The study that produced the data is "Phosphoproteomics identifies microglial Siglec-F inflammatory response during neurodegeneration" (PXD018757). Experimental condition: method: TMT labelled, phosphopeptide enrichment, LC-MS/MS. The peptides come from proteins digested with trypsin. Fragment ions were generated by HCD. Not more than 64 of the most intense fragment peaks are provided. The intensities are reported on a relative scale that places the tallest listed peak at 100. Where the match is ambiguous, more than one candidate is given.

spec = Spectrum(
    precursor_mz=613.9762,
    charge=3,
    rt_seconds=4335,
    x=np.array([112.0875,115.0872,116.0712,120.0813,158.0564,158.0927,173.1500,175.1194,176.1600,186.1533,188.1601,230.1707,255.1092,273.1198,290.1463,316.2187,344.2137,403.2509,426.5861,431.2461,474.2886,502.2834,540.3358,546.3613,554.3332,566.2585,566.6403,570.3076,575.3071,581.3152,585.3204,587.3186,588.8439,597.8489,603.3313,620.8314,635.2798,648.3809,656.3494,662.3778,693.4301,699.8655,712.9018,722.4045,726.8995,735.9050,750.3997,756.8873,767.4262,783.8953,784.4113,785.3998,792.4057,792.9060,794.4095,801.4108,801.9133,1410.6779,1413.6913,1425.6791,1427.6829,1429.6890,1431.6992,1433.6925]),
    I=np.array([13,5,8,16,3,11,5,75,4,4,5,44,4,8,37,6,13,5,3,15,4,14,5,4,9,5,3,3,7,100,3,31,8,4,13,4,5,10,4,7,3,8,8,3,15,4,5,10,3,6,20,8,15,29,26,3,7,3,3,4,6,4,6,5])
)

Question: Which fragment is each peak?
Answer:
R-NH3 immonium: 112.0875
F immonium: 120.0813
y1-NH3+: 158.0927
y1+: 175.1194
intact tag: 230.1707
y2-NH3+: 273.1198
y2+: 290.1463
a1+: 316.2187
b1+: 344.2137
a2+: 403.2509
b2+: 431.2461
a3+: 474.2886
b3+: 502.2834
b6++: 554.3332
y4+: 566.2585
y7-H3PO4++: 570.3076
precursor-H3PO4+++: 581.3152
b4-H2O+: 585.3204
b7-H3PO4++: 588.8439
b4+: 603.3313
y8-H3PO4++: 620.8314
y5-H3PO4+: 635.2798
y9-H3PO4++: 656.3494
b8-H3PO4++: 662.3778
y10-H3PO4++: 699.8655
a5+: 722.4045
b9-H3PO4++: 726.8995
b5+: 750.3997
b10-H3PO4++: 784.4113

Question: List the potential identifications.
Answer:
- (tmt)-NSATFK(tmt)S(ph)FEDR (confidence 99%)

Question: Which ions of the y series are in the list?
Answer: y1, y2 and y4.